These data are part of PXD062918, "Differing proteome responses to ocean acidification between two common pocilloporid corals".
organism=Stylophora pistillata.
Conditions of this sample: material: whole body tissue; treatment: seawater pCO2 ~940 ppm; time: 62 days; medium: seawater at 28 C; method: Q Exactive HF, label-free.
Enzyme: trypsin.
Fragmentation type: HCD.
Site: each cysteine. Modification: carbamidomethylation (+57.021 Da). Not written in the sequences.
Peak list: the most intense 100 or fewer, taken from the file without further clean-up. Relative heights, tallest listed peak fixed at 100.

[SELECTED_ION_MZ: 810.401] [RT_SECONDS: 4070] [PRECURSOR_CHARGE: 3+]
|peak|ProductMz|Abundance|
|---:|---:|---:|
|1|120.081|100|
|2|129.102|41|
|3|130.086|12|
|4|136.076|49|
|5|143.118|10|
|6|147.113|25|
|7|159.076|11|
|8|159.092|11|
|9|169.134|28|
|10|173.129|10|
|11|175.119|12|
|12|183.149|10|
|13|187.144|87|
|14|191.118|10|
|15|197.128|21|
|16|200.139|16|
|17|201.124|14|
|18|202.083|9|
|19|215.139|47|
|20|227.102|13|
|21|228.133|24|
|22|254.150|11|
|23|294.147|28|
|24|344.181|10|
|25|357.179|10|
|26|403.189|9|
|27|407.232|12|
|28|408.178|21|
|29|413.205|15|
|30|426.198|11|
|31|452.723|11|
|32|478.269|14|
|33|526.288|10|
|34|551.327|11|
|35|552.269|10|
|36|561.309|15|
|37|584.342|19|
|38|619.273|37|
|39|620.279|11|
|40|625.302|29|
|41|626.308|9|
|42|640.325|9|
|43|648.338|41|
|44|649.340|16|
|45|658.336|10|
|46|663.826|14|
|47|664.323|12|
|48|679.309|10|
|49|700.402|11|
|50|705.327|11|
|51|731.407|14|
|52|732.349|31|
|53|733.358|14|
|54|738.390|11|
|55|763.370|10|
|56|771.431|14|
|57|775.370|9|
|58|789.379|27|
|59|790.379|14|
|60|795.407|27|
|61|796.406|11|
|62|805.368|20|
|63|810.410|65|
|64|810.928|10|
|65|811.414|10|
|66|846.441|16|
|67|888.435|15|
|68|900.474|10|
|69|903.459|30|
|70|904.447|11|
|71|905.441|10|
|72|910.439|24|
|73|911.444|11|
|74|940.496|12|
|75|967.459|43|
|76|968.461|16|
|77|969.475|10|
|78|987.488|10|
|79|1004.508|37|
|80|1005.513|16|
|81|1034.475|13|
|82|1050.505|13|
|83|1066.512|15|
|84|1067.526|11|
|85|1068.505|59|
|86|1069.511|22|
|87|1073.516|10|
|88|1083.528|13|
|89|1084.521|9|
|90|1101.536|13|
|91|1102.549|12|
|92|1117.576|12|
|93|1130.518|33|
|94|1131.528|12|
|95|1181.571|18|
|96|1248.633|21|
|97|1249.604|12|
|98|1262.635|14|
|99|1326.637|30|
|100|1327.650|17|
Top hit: TLESINLESNFLTGDGIM[+15.9949]AIM[+15.9949]K, confident
Chemical formula: C104H173N25O37S2
Calculated monoisotopic mass: 2428.1866 Da
Cleavages seen: 18 of 21
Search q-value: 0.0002
Protein match: Tropomodulin-1 (TMOD1, A0A2B4RSN8)
Residues whose order the peaks leave open: T1-L2, S4-N6
Annotated peaks: 120.081 -> immonium F, 129.102 -> y(1)-H2O, 130.086 -> y(1)-NH3, 147.113 -> y(1), 159.076 -> int TG, 173.129 -> int SI-CO, 187.144 -> a(2), 197.128 -> b(2)-H2O, 200.139 -> int IN-CO, 201.124 -> int SI, 202.083 -> int SN, 215.139 -> b(2), 228.133 -> int IN, 294.147 -> y(2), 344.181 -> b(3), 357.179 -> int NLE, 407.232 -> y(3), 413.205 -> b(4)-H2O, 478.269 -> y(4), 526.288 -> b(5)-H2O, 561.309 -> y(5)-CH4SO, 625.302 -> y(5), 626.308 -> y(5) isotope, 640.325 -> b(6)-H2O, 658.336 -> b(6), 731.407 -> y(7)-CH4SO, 738.390 -> y(6), 771.431 -> b(7), 795.407 -> y(7), 796.406 -> y(7) isotope, 846.441 -> y(8)-CH4SO, 900.474 -> b(8), 903.459 -> y(9)-CH4SO, 910.439 -> y(8), 911.444 -> y(8) isotope, 967.459 -> y(9), 968.461 -> y(9) isotope, 987.488 -> b(9), 1004.508 -> y(10)-CH4SO, 1005.513 -> y(10)-CH4SO isotope, 1050.505 -> y(10)-H2O, 1068.505 -> y(10), 1069.511 -> y(10) isotope, 1083.528 -> b(10)-H2O, 1101.536 -> b(10), 1102.549 -> b(10) isotope, 1181.571 -> y(11)